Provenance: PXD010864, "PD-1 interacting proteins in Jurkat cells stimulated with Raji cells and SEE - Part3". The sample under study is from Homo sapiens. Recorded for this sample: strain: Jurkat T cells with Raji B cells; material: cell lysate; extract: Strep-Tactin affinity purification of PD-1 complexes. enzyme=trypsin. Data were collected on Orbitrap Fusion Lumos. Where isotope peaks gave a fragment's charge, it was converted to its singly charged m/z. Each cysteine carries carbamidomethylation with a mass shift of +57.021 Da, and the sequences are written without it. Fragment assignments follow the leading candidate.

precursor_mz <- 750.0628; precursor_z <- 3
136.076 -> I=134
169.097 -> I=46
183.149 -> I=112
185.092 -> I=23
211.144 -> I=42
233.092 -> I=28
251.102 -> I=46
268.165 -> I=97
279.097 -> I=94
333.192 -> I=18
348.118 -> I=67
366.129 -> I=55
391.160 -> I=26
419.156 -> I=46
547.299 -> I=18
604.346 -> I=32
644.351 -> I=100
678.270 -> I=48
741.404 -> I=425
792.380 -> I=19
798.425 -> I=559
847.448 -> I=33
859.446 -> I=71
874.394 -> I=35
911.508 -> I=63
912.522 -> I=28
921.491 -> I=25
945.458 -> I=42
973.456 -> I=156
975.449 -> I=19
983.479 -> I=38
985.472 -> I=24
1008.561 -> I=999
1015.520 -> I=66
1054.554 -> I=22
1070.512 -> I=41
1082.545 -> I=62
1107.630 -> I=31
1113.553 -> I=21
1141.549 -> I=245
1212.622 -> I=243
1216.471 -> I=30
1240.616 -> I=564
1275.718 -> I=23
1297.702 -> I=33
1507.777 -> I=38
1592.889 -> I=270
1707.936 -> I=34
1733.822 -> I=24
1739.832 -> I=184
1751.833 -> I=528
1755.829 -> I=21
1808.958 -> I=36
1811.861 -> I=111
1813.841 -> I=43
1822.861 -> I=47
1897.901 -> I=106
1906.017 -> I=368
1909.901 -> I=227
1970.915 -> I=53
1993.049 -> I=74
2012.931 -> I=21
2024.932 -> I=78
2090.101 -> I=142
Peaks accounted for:
547.299,y5
644.351,y6
741.404,y7
798.425,y8
911.508,y9
1008.561,y10
1107.630,y11
1275.718,y13
1808.958,y18
1906.017,y19
1993.049,y20
2090.101,y21
678.270,b7
874.394,b9
973.456,b10
1070.512,b11
1141.549,b12
1240.616,b13
1507.777,b16
945.458,a10
1113.553,a12
1212.622,a13
169.097,int(PA)
183.149,int(PI-28)
185.092,int(SP)
211.144,int(PI)
268.165,int(VPA)
Top hit: ASPSPTDPVVPAVPIGPPPAGFR with a sodium ion in place of a proton (+21.982 Da) (unlocalised)
Posterior probability: 90%
Protein: Pyruvate carboxylase, mitochondrial (PC, P11498)
Taxon: Homo sapiens
Precursor neutral mass: 2247.167 Da